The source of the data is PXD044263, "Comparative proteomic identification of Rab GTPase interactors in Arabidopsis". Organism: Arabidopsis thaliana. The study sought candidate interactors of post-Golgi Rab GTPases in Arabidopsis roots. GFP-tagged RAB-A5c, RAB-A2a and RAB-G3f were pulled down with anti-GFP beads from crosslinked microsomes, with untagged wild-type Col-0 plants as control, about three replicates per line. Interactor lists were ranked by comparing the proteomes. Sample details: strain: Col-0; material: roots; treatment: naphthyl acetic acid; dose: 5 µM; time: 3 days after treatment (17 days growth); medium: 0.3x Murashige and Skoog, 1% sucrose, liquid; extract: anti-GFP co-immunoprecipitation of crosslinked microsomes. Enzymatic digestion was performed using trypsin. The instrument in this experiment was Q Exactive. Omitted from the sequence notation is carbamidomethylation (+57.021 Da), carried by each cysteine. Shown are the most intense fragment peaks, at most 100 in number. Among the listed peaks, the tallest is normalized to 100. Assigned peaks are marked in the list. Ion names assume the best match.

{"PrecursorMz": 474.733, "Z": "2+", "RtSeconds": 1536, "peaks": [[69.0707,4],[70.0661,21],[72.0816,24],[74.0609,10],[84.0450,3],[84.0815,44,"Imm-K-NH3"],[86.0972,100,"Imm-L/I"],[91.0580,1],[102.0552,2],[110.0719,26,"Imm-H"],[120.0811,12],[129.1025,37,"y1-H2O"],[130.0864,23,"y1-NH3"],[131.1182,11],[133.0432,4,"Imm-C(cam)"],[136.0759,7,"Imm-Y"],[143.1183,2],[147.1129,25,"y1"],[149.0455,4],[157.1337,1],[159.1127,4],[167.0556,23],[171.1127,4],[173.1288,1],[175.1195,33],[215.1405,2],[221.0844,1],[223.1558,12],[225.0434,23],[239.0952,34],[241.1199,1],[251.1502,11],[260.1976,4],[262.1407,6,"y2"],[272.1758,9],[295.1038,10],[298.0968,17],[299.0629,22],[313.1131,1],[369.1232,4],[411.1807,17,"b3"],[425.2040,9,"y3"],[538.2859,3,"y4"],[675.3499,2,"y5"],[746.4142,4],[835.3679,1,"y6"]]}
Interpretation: ICHIYDK
ID confidence: high
Other contenders: n/a
Monoisotopic mass: 947.4535 Da
Intensity explained: 49%
Bonds covered: 6 of 6
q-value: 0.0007
Precursor neutral mass: 947.451 Da